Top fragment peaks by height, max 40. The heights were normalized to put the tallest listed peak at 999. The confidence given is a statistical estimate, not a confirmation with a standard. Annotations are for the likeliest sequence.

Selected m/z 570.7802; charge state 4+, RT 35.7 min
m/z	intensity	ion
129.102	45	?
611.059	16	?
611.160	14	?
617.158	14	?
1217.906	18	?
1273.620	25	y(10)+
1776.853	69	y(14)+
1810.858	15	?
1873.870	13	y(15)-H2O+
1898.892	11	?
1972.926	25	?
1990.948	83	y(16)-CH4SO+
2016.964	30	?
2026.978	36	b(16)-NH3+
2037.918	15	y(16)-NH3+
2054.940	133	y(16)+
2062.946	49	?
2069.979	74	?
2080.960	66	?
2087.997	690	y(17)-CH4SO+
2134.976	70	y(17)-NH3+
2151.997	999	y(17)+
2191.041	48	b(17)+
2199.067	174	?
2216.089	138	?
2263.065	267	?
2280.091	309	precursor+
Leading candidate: KPYDFIQDRNRRYYAGM[+15.9949]A
Confidence in the match: fairly confident
Runners-up: none close
Modifications: oxidation on M17
Calculated monoisotopic mass: 2279.0906 Da
Precursor mass error: +0.5 ppm
Cleavages seen: 5 of 17
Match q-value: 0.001
From protein: ARSB protein (ARSB, A6QLZ3)
Residues: 253-270
Stretches of unproven order: Y3-D4, F5-D8, R9-M17

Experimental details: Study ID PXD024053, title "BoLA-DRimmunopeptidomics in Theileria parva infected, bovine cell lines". Organism(s): Bos taurus. Keep in mind that nobody digested this sample with a protease before measuring it.